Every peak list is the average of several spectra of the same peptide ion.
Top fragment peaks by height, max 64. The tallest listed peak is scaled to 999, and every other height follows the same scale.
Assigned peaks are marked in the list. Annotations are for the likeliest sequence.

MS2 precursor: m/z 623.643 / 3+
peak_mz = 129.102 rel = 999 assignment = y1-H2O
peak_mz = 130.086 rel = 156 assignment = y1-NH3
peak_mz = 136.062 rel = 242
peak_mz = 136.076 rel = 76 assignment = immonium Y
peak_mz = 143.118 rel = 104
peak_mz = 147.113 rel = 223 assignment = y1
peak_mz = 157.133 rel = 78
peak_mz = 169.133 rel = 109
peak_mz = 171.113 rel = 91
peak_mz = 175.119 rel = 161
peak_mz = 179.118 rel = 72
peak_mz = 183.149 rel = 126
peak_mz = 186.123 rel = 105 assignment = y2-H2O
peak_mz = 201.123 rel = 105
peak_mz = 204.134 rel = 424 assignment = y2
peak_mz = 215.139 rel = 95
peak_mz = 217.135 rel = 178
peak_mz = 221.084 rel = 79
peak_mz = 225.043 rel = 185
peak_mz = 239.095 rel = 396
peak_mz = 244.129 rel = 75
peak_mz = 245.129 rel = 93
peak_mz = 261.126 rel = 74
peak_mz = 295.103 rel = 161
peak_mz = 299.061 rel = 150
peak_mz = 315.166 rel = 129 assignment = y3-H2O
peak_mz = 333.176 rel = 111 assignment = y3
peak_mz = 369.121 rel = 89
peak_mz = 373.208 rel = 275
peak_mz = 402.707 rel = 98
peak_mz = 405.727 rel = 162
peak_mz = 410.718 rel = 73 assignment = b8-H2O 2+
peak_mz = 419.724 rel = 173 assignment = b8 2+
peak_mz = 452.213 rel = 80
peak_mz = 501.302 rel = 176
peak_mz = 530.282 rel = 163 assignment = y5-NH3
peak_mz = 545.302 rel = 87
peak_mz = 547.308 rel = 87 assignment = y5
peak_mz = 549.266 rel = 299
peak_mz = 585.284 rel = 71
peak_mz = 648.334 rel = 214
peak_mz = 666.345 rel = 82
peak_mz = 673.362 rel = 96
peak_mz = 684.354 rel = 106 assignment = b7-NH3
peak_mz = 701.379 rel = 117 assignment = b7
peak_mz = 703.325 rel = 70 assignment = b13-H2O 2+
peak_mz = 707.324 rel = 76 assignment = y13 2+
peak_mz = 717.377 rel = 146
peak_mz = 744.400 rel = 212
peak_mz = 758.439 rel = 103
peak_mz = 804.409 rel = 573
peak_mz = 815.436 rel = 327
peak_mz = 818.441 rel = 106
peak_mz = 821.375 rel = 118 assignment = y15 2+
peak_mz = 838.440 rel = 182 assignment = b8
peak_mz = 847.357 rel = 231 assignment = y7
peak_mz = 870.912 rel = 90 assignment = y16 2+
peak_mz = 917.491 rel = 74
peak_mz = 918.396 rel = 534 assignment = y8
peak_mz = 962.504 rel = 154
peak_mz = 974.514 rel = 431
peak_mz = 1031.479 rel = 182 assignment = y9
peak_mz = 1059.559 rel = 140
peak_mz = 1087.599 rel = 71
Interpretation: KVDIGTSHIAGY[Phospho]TLEGK
Confidence: 0.99
Other candidates: none
Modifications: phosphorylation on Y12
Elemental formula: C79H130N21O29P
Taxon: Escherichia coli
Residues the ladder does not order: D3-I4, G5-S7, G11-Y12, T13-L14

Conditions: organism=Escherichia coli. Fragment ions were generated by HCD.